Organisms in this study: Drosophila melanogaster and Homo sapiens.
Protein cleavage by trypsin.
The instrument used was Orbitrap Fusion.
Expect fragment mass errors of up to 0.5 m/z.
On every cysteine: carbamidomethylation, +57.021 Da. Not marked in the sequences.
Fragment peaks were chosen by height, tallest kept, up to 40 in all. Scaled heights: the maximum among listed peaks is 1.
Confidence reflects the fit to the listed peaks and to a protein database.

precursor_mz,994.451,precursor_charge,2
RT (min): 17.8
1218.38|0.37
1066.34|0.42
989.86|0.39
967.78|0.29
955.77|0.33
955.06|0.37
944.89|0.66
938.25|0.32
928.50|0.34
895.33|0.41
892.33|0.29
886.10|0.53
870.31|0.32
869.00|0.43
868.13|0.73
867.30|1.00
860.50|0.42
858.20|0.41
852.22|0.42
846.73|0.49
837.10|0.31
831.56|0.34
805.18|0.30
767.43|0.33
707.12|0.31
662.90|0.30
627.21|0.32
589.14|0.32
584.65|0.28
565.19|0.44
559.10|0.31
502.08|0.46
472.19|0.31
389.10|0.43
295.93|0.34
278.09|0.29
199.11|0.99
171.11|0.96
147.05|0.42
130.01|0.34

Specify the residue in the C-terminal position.
K (lysine).

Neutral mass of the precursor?
(m/z − 1.00728) × 2 = 1986.887 Da.

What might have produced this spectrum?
{"VVTDGFSSEQATSNSAEMK": 0.99}

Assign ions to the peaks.
y1 = 147.05 | y2 = 278.09 | y5 = 565.19 | y8 = 867.30 | y9 = 938.25 | y10 = 1066.34 | y17^2 = 895.33 | y18^2 = 944.89 | b2 = 199.11 | b5 = 472.19 | a2 = 171.11

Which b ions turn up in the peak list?
b2 and b5.

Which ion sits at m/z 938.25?
m/z 938.25 is identified as y9, representing the last 9 residues (ATSNSAEMK), charge 1+.

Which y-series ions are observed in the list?
y1, y2, y5, y8, y9, y10, y17 and y18.